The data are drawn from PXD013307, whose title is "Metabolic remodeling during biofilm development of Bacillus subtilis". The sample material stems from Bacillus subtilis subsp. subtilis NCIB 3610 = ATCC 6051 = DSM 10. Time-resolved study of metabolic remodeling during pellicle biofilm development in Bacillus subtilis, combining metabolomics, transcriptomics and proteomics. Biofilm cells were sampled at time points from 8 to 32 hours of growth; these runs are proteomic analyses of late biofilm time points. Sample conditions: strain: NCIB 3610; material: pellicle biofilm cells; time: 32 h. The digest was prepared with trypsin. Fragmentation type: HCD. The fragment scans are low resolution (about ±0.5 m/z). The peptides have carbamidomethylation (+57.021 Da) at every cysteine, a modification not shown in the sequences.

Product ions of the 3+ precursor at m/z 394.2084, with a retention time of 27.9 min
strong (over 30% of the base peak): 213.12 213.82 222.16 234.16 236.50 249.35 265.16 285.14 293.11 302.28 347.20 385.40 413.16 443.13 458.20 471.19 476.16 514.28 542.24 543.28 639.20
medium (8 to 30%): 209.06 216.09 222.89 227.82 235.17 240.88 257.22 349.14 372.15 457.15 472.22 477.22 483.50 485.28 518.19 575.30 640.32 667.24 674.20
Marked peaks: 234.16 -> y2+ +SK; 347.20 -> y3+ +L; 476.16 -> y4+ +E; 639.20 -> y5+ +Y; 285.14 -> b2+ +RQ; 471.19 -> b3+ +W; 542.24 -> b4+ +A; 518.19 -> b8++; 216.09 -> y2-H2O+; 257.22 -> a2+; 443.13 -> a3+; 472.22 -> b3+ 13C; 477.22 -> y4+ 13C; 543.28 -> b4+ 13C; 640.32 -> y5+ 13C
Rank 1: RQWAYELSK (firm)
Modifications: none
Elemental formula: C54H81N15O15
Cleavages seen: 7 of 8
Observed mass: 1179.603 Da
Stretches of unproven order: R1-Q2